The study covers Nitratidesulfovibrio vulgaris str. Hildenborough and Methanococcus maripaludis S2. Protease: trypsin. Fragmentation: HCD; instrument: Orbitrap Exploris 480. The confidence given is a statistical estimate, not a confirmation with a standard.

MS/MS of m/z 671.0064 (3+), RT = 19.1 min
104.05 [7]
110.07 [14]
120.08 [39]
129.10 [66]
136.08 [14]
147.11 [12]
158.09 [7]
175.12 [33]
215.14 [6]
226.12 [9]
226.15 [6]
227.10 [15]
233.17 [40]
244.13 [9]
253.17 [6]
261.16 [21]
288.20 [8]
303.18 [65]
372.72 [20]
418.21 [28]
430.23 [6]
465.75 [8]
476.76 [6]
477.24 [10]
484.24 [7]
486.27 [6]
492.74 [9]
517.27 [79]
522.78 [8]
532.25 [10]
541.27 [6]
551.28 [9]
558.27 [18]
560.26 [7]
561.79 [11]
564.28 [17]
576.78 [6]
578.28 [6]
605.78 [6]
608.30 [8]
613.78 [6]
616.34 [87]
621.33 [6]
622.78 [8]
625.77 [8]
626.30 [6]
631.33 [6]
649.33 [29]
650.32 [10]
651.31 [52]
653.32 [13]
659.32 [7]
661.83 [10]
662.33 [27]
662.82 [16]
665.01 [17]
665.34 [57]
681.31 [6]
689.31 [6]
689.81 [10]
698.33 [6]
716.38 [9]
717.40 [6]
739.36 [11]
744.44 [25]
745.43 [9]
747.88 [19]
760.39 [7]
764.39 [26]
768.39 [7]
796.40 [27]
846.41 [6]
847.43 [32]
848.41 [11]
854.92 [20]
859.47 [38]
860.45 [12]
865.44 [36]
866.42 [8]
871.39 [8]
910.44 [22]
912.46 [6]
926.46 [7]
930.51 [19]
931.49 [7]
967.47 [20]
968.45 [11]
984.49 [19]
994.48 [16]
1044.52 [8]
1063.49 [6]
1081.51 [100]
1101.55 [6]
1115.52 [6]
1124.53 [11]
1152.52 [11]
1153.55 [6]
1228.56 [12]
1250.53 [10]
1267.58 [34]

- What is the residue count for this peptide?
  Residue count: 18.

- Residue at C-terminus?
  R, arginine.

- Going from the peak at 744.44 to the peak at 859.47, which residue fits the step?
  A difference of 115.03 is observed; it matches aspartate (D), residue mass 115.03.

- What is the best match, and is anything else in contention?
  LRESYFNGNADKVVDGAR
Probability correct: 99%

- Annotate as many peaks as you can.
  1081.51: b9
616.34: y6
517.27: y5
303.18: y3
665.34: p-NH3^3
120.08: immonium F
859.47: y8
1267.58: b11
175.12: y1
649.33: b5
418.21: y4
796.40: b6
744.44: y7
910.44: b7
967.47: b8
372.72: y7^2
854.92: b15^2
747.88: b13^2
930.51: y9
665.01: p-H2O^3
136.08: immonium Y
739.36: b13-NH3^2
532.25: b9-H2O^2
689.81: b12-NH3^2
1250.53: b11-NH3
244.13: int DK
551.28: y11^2
522.78: y10^2
465.75: y9^2
608.30: y12^2
625.77: b11-NH3^2
158.09: y1-NH3
484.24: b8^2
1063.49: b9-H2O
631.33: b5-H2O
430.23: y8^2
698.33: b12^2
541.27: b9^2
253.17: b2-NH3
1101.55: y11
486.27: b4
576.78: b10^2
621.33: a5
846.41: b15-NH3^2
Probably co-isolated: IFSETLSSSQSR, 2+, precursor 671.34. Ions: b2 261.16, b4 477.24, y5 564.28, b5 578.28, y6 651.31, y7 764.39, y8 865.44, y9 994.48